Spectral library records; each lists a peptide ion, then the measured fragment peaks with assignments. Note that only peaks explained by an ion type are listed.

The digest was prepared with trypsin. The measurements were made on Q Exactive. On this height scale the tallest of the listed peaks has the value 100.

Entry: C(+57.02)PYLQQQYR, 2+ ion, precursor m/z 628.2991
101.072 = 10% Imm-Q
133.043 = 34% a1
136.076 = 83% Imm-Y
158.093 = 4% y1-NH3
175.119 = 17% y1
230.095 = 7% a2
233.128 = 28% int(PY-CO)
240.079 = 5% b2-H2O
242.150 = 4% int(LQ)
257.125 = 4% int(QQ)
258.092 = 6% b2
261.124 = 16% int(PY)
338.182 = 14% y2
374.206 = 4% int(PYL)
421.154 = 58% b3
466.240 = 13% y3
534.234 = 4% b4
548.285 = 7% y8++
577.270 = 5% y4-NH3
594.298 = 18% y4
619.286 = 4% prec-H2O++
705.328 = 19% y5-NH3
722.356 = 95% y5
835.442 = 89% y6
981.478 = 8% y7-NH3
998.504 = 100% y7
Posterior probability: 0.99

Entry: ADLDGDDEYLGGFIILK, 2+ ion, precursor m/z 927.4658
120.081 = 96% Imm-F
129.103 = 70% y1-H2O
130.087 = 67% y1-NH3
136.076 = 74% Imm-Y
147.113 = 97% y1
159.077 = 39% a2
187.071 = 82% b2
260.197 = 69% y2
262.119 = 50% int(GGF)
288.083 = 38% int(DGD)
300.158 = 17% b3
318.184 = 20% int(GFI)
344.148 = 15% int(DLD)
373.281 = 70% y3
375.204 = 100% int(LGGF)
401.168 = 18% int(DLDG)
403.110 = 30% int(DGDD)
431.267 = 11% int(GFII)
486.365 = 23% y4
690.450 = 17% y6
747.473 = 86% y7
860.562 = 50% y8
Posterior probability: 0.99

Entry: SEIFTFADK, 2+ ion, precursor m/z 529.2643
102.056 = 19% Imm-E
120.081 = 100% Imm-F
129.103 = 40% y1-H2O
130.087 = 16% y1-NH3
147.113 = 29% y1
189.087 = 96% a2
217.082 = 83% b2
262.140 = 36% y2
312.155 = 3% b3-H2O
320.161 = 5% int(TFA)
330.167 = 5% b3
333.177 = 27% y3
334.139 = 6% int(FAD)
344.200 = 5% int(IFT-H2O)
362.208 = 4% int(IFT)
467.230 = 6% int(FTFA)
480.247 = 28% y4
581.291 = 31% y5
728.361 = 49% y6
841.445 = 20% y7
Posterior probability: 0.99